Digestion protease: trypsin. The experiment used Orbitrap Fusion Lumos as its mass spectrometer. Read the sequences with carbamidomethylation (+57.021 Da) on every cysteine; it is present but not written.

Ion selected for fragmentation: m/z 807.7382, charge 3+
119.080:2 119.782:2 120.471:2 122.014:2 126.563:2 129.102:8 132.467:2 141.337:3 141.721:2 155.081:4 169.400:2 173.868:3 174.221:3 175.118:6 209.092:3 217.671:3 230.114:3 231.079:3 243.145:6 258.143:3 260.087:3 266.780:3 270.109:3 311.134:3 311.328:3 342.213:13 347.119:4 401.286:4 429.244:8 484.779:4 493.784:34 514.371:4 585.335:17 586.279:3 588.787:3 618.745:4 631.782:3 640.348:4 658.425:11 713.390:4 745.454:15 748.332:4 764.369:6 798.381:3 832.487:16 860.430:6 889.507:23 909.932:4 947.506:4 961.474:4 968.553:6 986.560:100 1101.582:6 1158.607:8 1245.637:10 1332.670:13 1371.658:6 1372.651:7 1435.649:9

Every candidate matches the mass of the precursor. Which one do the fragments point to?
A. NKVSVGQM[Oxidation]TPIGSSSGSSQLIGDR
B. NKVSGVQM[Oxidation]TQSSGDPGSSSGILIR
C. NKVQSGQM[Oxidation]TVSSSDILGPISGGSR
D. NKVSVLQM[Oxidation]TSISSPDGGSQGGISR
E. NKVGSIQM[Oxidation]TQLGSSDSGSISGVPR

Select B (NKVSGVQM[Oxidation]TQSSGDPGSSSGILIR).

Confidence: 0.99
Peak identities: int(PG) (155.081), y1 (175.118), int(TQ) (230.114), b2 (243.145), int(SGI) (258.143), int(SGD) (260.087), int(GDP) (270.109), b3 (342.213), int(SSGD) (347.119), y3 (401.286), b4 (429.244), y10-H2O 2+ (484.779), y10 2+ (493.784), y4 (514.371), b6 (585.335), b11 2+ (588.787), y6 (658.425), b7 (713.390), y7 (745.454), y8 (832.487), b8 (860.430), y9 (889.507), y18-H2O 2+ (909.932), b9 (961.474), y10-H2O (968.553), y10 (986.560), y11 (1101.582), y12 (1158.607), y13 (1245.637), y14 (1332.670), b14 (1435.649)